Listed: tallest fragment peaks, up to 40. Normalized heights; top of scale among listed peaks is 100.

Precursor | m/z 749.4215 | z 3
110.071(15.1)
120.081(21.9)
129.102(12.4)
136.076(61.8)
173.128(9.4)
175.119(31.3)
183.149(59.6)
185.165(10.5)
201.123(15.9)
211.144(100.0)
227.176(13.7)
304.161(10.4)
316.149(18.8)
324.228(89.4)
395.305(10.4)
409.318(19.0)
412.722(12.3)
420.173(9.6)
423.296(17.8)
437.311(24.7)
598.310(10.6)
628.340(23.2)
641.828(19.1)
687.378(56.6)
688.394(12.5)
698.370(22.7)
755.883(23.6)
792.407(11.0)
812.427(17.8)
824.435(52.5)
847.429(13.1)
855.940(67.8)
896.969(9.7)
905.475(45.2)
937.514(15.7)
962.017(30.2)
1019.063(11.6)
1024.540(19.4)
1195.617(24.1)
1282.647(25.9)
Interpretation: LPLLVSLDLSGNSLHGNLVER, probability 0.99
Theoretical neutral mass: 2245.2430 Da
Precursor error: -0.2 ppm
Intensity explained: 81%
Cleavages seen: 14 of 20
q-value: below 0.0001
Protein: Transforming growth factor beta activator LRRC32 (Lrrc32, G3XA59)
Organism: Mus musculus
Observed mass: 2245.243 Da
Marked peaks:
ion	m/z
b2	211.144
b3	324.228
y16^2+	855.940
a2	183.149
y6	687.378
y7	824.435
y17^2+	905.475
y1	175.119
y18^2+	962.017
y12	1282.647
b4	437.311
y11	1195.617
y14^2+	755.883
y13^2+	698.370
y12^2+	641.828
a4	409.318
internal-SLD	316.149
internal-PLLV	423.296
y15^2+	812.427
internal-SL	201.123
y8	937.514
imm(H)	110.071
internal-LL	227.176
y16-NH3^2+	847.429
y7^2+	412.722
y11^2+	598.310
y2	304.161
y17-NH3^2+	896.969
internal-SL-CO	173.128

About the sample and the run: The analysed material came from Mus musculus. Sample details: genotype: wild type; material: spleen; extract: integral membrane fraction (carbonate-extracted); time: adult. The protease here was trypsin.